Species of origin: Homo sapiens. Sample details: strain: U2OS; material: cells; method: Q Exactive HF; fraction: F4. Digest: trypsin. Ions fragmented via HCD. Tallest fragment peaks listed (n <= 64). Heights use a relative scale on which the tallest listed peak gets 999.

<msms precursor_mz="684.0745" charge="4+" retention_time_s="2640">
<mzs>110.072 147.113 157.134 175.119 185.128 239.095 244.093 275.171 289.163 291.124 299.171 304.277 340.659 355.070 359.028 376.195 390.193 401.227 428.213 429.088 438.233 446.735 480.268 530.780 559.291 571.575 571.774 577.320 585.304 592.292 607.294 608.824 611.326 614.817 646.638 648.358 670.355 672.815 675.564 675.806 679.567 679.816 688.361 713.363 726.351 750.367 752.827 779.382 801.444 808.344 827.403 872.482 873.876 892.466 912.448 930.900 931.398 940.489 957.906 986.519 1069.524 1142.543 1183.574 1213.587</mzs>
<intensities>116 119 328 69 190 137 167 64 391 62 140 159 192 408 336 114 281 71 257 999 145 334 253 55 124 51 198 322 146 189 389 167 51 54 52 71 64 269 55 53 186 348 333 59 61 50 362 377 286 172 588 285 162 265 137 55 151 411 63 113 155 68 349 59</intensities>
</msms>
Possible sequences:
#1 SREITTLANNQC(cam)MATESVDHELGR selected as M+1, probability 90%
Mods: carbamidomethylation on C12; Chemical formula: C109H182N36O42S2; Calculated monoisotopic mass: 2731.2654 Da; Share of listed intensity explained: 33%; Backbone bonds with an ion: 12 of 23; From protein: Histone-lysine N-methyltransferase EHMT1 (EHMT1, Q9H9B1)
Ions assigned: y1 at 175.119 | y5 at 611.326 | y6 at 726.351 | y8 at 912.448 | y10 at 1142.543 | y10^2 at 571.774 | y11 at 1213.587 | y11^2 at 607.294 | y12^2 at 672.815 | y13^2 at 752.827 | y15^2 at 873.876 | y16^2 at 930.900 | b6 at 688.361 | b7 at 801.444 | b7^2 at 401.227 | b8 at 872.482 | b9 at 986.519 | b11^2 at 614.817 | y14-17^2 at 808.344 | y17-17^2 at 957.906 | b6-18 at 670.355 | precursor-17^4 at 679.567 | internal LAN at 299.171 | imm(H) at 110.072 | precursor-17^4 isotope at 679.816 | y16^2 isotope at 931.398